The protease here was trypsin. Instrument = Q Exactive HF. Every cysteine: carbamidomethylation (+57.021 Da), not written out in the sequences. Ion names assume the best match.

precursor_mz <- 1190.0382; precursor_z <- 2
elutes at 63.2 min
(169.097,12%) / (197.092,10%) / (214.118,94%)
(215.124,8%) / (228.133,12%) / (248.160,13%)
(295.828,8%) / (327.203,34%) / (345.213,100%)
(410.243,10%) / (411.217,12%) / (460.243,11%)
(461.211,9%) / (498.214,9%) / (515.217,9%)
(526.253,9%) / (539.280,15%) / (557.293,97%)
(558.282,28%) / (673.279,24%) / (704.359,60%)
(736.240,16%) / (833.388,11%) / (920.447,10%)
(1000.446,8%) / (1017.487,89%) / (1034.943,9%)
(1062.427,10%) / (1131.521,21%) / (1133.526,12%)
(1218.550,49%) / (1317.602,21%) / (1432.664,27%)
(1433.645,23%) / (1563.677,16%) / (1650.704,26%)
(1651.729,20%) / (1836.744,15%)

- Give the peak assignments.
  y3+ 345.213, y5+ 557.293, b2+ 214.118, y9+ 1017.487, y6+ 704.359, y11+ 1218.550, b3+ 327.203, y13+ 1432.664, y15+ 1650.704, int PSEFPD 673.279, y10+ 1131.521, y14+ 1563.677, y5-H2O+ 539.280, y2+ 248.160, b4-NH3+ 411.217, int NL 228.133, y7+ 833.388, y4+ 460.243, b10+ 1062.427, b2-NH3+ 197.092, y8+ 920.447, b4-H2O+ 410.243, b5-NH3+ 526.253, y9-NH3+ 1000.446

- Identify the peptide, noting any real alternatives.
  1. VNLTDGESMDVSNPSEFPDPTK (almost certain, 99%)

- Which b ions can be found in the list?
  b2, b3 and b10.

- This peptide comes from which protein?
  Elongation factor 4 (lepA, Q97QK5), residues 383 to 404.

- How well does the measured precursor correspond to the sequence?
  The computed m/z is 1190.0365; the error is therefore +1.5 ppm.

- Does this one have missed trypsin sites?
  Missed cleavages: none.